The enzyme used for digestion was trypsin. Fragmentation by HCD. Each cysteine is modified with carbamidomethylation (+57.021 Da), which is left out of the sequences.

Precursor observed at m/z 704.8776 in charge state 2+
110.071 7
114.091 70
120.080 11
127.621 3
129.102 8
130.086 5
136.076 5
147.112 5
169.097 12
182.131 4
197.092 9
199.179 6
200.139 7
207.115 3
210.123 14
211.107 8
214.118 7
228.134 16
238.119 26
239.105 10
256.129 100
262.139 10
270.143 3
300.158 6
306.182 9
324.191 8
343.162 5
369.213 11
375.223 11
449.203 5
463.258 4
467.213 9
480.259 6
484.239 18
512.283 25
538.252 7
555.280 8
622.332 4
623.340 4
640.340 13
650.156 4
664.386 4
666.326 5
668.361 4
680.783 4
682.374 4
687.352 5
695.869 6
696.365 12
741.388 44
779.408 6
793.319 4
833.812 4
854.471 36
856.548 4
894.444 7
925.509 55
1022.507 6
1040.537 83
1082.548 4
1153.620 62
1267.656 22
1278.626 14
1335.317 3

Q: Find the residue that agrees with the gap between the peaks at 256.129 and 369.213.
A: The observed gap, 113.084, agrees with the residue mass of leucine or isoleucine (L/I), 113.084.

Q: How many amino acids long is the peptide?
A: It contains 12 residues.

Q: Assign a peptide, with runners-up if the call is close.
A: {"[+42.0106]-VNLDALTQHLDK": "confident"}

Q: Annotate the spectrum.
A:
ion	m/z
Imm-H	110.071
a1+	114.091
y1-H2O+	129.102
y1-NH3+	130.086
y1+	147.112
a2+	228.134
b2-H2O+	238.119
b2-NH3+	239.105
b2+	256.129
y2+	262.139
int(LDA)	300.158
int(NLD)	343.162
b3+	369.213
y3+	375.223
y8++	463.258
b4-NH3+	467.213
int(LTQH)	480.259
b4+	484.239
y4+	512.283
b5-NH3+	538.252
b5+	555.280
y5-H2O+	622.332
y5+	640.340
b6+	668.361
precursor-H2O++	695.869
precursor-NH3++	696.365
y6+	741.388
y7+	854.471
y8+	925.509
y9+	1040.537
y10+	1153.620
y11+	1267.656

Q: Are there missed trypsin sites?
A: None present.

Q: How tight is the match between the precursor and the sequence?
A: Error +3.4 ppm vs. calculated m/z 704.8752.